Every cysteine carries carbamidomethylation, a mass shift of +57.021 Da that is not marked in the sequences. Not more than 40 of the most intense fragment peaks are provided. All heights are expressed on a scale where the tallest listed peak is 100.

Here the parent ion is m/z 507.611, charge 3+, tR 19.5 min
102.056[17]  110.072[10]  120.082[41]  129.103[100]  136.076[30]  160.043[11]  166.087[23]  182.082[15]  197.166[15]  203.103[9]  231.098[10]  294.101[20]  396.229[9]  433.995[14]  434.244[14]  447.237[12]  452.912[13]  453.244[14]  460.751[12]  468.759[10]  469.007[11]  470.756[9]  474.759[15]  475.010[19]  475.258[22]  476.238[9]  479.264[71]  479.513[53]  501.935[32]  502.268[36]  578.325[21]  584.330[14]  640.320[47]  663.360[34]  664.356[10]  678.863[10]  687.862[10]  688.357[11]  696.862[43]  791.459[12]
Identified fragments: 102.056 imm(E) | 120.082 imm(F) | 166.087 y1 | 396.229 y6^2+ | 460.751 y7^2+ | 501.935 prec-17^3+ | 502.268 prec-17^3+ isotope | 640.320 y10^2+ | 663.360 y5 | 687.862 y11-18^2+ | 696.862 y11^2+ | 791.459 y6
Likeliest peptide: KLTEEEKNRLNF
Confidence: near certain
Modified residues: none
Chemical formula: C66H109N19O22
Intensity explained: 36%
Backbone bonds with an ion: 6 of 11
Taxon: Bos taurus
Neutral mass: 1519.811 Da
Termini: one end was not made by the enzyme

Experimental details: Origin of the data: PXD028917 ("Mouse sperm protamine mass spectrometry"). The specimen is from Mus musculus. Recorded for this sample: material: sperm; extract: acid-extracted protein, gel band of protamine 1 and 2. Proteolysis: chymotrypsin. Mass spectrometer: Q Exactive.